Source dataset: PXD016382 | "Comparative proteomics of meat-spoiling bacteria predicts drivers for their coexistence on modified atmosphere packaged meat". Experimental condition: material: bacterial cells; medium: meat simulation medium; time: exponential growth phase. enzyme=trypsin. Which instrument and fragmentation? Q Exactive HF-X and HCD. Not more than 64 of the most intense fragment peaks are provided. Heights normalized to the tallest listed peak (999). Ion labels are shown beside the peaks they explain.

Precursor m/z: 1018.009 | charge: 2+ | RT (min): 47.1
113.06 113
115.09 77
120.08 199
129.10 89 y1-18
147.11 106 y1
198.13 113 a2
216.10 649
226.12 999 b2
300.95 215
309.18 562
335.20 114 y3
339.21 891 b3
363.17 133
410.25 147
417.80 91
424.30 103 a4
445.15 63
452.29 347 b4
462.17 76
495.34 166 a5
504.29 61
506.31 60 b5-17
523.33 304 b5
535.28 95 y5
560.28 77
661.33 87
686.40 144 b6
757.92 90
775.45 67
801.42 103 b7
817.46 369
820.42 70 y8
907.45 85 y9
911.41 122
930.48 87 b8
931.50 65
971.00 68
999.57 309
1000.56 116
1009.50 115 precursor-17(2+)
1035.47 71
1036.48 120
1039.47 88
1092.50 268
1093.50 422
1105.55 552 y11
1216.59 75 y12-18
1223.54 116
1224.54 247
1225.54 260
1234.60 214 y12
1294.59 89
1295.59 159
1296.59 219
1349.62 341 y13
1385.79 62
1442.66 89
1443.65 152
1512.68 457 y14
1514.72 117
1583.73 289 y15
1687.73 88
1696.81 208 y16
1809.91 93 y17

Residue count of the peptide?
19 residues in total.

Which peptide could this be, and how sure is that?
PQILAYDEPTSGLDEASTK
How sure: 99%

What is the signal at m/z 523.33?
That's b5 at m/z 523.33, in other words the first 5 residues (PQILA), charge 1+.

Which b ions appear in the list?
b2, b3, b4, b5, b6, b7 and b8.